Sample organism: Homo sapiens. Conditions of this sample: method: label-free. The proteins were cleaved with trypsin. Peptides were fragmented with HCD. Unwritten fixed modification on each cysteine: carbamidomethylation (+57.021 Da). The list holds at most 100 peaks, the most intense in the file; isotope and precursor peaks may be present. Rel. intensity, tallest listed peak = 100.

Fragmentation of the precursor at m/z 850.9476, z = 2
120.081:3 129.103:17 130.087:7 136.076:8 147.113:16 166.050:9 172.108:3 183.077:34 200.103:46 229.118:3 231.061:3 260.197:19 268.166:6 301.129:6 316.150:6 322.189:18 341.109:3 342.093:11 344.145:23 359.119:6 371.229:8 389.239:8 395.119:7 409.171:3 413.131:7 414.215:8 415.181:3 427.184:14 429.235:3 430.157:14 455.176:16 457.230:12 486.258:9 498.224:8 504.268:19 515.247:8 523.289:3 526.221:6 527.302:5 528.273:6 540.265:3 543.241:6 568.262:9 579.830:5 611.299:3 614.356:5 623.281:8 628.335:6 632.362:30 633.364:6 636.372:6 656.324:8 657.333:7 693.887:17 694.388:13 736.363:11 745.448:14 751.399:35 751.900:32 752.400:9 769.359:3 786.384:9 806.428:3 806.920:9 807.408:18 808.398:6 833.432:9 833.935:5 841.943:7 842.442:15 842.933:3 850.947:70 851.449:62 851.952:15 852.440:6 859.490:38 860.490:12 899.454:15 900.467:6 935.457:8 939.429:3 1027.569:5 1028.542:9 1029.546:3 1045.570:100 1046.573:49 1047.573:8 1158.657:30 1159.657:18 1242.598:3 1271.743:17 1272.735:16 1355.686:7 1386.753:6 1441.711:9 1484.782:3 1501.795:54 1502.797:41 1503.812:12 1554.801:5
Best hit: AQN(+0.98)DLIWNIKDELK
Match probability: 99%
Calculated mass: 1699.8781 Da | Share of listed intensity explained: 79% | Bonds covered: 12 of 13 | Protein: Poly [ADP-ribose] polymerase 1 (PARP1, P09874) | Residues: 240-253 | Residues whose order the peaks leave open: A1-Q2
Identified fragments: 1045.57 -> y8, 850.95 -> parent++, 851.45 -> parent++ iso1, 1501.80 -> y12, 1046.57 -> y8 iso1, 200.10 -> b2, 1502.80 -> y12 iso1, 859.49 -> y7, 751.40 -> y12++, 183.08 -> b2-NH3, 751.90 -> y12++ iso1, 1158.66 -> y9, 632.36 -> y5, 344.15 -> int N(+0.98)DL, 260.20 -> y2, 504.27 -> y4, 1159.66 -> y9 iso1, 693.89 -> y11++, 1271.74 -> y10, 129.10 -> y1-H2O, 147.11 -> y1, 851.95 -> parent++ iso2, 842.44 -> parent-NH3++, 430.16 -> b4, 745.45 -> y6, 694.39 -> y11++ iso1, 1503.81 -> y12 iso2, 860.49 -> y7 iso1, 457.23 -> int N(+0.98)DLI, 806.92 -> y13-NH3++, 486.26 -> y4-H2O, 752.40 -> y12++ iso2, 1441.71 -> b12, 1028.54 -> y8-NH3, 371.23 -> y3-H2O, 389.24 -> y3, 656.32 -> b6, 515.25 -> a5, 1047.57 -> y8 iso2, 414.22 -> int IWN, 130.09 -> y1-NH3, 413.13 -> b4-NH3, 841.94 -> parent-H2O++, 657.33 -> b6 iso1, 359.12 -> int QN(+0.98)D, 633.36 -> y5 iso1, 628.34 -> a6, 636.37 -> y10++, 301.13 -> int WN, 526.22 -> b5-NH3, 543.24 -> b5, 1386.75 -> y11, 527.30 -> int LIWN, 579.83 -> y9++, 614.36 -> y5-H2O, 231.06 -> int N(+0.98)D, 806.43 -> y13-H2O++, 229.12 -> int DL, 172.11 -> a2, 939.43 -> b8-NH3, 1029.55 -> y8-NH3 iso1, 523.29 -> y8++